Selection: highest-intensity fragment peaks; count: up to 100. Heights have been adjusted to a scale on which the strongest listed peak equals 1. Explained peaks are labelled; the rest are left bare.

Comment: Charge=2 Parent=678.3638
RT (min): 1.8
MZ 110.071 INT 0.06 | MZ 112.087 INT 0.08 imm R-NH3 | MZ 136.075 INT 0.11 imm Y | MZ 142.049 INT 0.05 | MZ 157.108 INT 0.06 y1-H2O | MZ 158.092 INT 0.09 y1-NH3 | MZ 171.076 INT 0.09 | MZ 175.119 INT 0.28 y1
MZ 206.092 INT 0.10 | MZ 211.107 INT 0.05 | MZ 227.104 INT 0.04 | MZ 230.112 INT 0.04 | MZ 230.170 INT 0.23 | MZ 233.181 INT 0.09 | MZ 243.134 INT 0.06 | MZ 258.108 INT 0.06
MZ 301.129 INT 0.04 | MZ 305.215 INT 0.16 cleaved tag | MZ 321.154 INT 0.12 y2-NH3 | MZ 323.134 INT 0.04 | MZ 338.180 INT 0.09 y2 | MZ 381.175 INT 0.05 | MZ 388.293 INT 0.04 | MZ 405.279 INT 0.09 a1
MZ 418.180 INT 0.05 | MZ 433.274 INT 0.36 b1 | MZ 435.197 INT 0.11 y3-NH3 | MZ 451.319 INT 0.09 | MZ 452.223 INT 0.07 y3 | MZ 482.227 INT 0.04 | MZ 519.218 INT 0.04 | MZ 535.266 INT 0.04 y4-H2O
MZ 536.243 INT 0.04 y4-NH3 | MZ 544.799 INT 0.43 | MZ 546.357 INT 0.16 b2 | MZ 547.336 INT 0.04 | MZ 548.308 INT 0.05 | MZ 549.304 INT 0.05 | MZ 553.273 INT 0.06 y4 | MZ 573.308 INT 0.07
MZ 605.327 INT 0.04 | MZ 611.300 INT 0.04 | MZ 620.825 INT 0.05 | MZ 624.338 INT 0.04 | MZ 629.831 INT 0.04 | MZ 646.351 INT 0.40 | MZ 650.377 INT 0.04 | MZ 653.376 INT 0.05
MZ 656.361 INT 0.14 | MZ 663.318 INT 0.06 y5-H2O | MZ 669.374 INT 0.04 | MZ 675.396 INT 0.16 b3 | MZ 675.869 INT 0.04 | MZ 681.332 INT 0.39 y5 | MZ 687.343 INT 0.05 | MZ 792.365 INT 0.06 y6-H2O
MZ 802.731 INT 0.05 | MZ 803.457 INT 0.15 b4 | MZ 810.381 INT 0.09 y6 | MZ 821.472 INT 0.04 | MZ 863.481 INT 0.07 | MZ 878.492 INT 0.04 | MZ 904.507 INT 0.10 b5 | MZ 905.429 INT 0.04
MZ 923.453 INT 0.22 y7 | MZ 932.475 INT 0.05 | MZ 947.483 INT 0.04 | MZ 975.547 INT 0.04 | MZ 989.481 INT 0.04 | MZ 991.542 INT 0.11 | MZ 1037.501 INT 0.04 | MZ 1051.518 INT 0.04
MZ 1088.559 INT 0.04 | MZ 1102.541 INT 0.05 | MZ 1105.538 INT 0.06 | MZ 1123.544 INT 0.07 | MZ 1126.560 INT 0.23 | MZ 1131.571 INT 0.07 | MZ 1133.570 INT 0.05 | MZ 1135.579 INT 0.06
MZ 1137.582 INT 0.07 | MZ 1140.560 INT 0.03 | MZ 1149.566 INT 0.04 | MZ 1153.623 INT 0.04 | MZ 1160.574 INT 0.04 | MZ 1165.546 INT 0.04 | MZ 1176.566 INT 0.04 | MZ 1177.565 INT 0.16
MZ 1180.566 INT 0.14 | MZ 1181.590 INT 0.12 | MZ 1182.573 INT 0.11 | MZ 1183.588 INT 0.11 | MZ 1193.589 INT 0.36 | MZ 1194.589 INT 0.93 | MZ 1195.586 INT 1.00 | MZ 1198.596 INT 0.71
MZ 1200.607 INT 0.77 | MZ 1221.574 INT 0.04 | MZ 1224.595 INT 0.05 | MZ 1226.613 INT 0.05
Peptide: (tmtpro)-QLEQTNYR [firm]
Formula: C52[13C]7H95N15[15N]2O19
Theoretical neutral mass: 1354.7166 Da
Error: -2.6 ppm
Intensity explained: 26%
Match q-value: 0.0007
From protein: Myeloid differentiation primary response protein MyD88 (MYD88, Q99836)
Protein's organism: Homo sapiens
Precursor neutral mass: 1354.713 Da
Order taken from the database: none

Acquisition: Material from Homo sapiens was analysed. The sample: run type: fraction series; material: spinal cord tissue; extract: high-pH reversed-phase peptide fraction; fraction: 54. Peptides were generated by digestion with trypsin. These are HCD spectra acquired on Orbitrap Astral.